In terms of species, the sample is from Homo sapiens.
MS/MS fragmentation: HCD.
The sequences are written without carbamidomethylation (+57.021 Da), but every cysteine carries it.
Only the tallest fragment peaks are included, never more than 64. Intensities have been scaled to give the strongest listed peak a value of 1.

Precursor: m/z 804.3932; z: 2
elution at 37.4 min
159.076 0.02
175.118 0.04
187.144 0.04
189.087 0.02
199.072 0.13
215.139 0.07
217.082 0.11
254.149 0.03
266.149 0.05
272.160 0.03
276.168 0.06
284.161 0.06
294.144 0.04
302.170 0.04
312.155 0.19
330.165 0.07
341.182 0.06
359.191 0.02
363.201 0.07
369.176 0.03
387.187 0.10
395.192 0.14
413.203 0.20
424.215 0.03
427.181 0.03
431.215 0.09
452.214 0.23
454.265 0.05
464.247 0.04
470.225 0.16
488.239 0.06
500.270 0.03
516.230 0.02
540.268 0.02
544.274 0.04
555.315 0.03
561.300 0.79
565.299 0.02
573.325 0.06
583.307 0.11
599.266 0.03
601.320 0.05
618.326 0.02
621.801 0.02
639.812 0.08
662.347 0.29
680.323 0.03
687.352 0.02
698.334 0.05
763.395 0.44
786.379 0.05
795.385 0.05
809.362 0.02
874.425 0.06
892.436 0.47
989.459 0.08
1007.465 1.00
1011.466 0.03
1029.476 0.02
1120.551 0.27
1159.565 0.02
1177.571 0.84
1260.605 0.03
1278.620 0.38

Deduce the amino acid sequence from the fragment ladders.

The precursor ion (m/z 804.3932, charge 2+) has a neutral mass of 1606.772 Da.

y-ion series, C-terminus onward, starting at 19.018 (water plus a proton):
y1 175.118: +156.100 = R
y2 276.168: +101.050 = T
y3 363.201: +87.033 = S
y4 464.247: +101.046 = T
y5 561.300: +97.053 = P
y6 662.347: +101.047 = T
y7 763.395: +101.048 = T
y8 892.436: +129.041 = E
y9 1007.465: +115.029 = D
y10 1120.551: +113.086 = L/I
y11 1177.571: +57.020 = G
y12 1278.620: +101.049 = T
Intact peptide (MH+) less the final y ion: 329.16 = an unresolved gap

From the N-terminus, the b series, with one proton (1.007) as its origin:
b2 217.082: +216.075 = a gap (could be D + T, or E + S, in either order)
b3 330.165: +113.083 = L/I
b4 431.215: +101.050 = T
b5 488.239: +57.024 = G
b6 601.320: +113.081 = L/I

Sequence with mass gaps: [gap 216.075]LTGLDETTPTSTR. Mass does not tell L from I, so L stands for either.

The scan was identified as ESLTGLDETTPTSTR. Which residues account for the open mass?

- ES: calculated 216.075, observed 216.075
Calculated mass 1606.769 Da; observed 1606.772 Da.

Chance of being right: 99%
Interpreted peaks: internal TG at 159.076 | y1 at 175.118 | internal LT-CO at 187.144 | a2 at 189.087 | b2-H2O at 199.072 | internal LT at 215.139 | b2 at 217.082 | internal LTG-H2O at 254.149 | internal LTG at 272.160 | y2 at 276.168 | a3 at 302.170 | b3-H2O at 312.155 | b3 at 330.165 | internal SLTG at 359.191 | y3 at 363.201 | internal TGLD at 387.187 | b4-H2O at 413.203 | b4 at 431.215 | y4 at 464.247 | b5-H2O at 470.225 | b5 at 488.239 | y5-NH3 at 544.274 | y5 at 561.300 | a6 at 573.325 | b6-H2O at 583.307 | b6 at 601.320 | y12++ at 639.812 | y6 at 662.347 | y13-H2O++ at 687.352 | b7-H2O at 698.334 | y7 at 763.395 | precursor-H2O++ at 795.385 | y8-H2O at 874.425 | y8 at 892.436 | y9-H2O at 989.459 | y9 at 1007.465 | b10-H2O at 1029.476 | y10 at 1120.551 | y11-H2O at 1159.565 | y11 at 1177.571 | y12-H2O at 1260.605 | y12 at 1278.620